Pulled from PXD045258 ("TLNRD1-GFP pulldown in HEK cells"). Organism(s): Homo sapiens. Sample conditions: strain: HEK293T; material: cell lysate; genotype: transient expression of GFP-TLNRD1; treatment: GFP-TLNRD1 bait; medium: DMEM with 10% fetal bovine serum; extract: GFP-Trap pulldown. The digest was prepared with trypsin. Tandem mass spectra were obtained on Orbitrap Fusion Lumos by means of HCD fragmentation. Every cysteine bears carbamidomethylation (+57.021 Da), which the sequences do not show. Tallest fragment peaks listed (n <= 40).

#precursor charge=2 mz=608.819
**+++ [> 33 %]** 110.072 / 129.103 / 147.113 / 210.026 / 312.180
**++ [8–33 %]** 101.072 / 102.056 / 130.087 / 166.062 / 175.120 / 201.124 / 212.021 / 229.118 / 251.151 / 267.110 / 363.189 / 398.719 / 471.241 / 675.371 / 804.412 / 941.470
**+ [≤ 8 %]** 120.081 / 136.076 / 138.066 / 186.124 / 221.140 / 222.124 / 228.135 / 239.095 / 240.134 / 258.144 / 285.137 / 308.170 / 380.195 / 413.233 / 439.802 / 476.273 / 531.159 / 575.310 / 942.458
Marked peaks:
- y1+, 147.113
- y3+, 363.189
- y4+, 476.273
- y6+, 675.371
- y7+, 804.412
- b3+, 413.233
- b8++, 471.241
- y1-H2O+, 129.103
- y1-NH3+, 130.087
- y2-H2O+, 258.144
- imm(Q), 101.072
- imm(E), 102.056
- imm(H), 110.072
- imm(F), 120.081
Sequence: KFHEAQLSEK (confident, 99%)
Mods: none
Chemical formula: C54H85N15O17
Calculated monoisotopic mass: 1215.6248 Da
Bond coverage: 6 of 9
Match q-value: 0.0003
Protein match: Nuclear pore complex protein Nup155 (NUP155, O75694)
Protein positions: 766-775
Taxon: Homo sapiens
Neutral mass: 1215.623 Da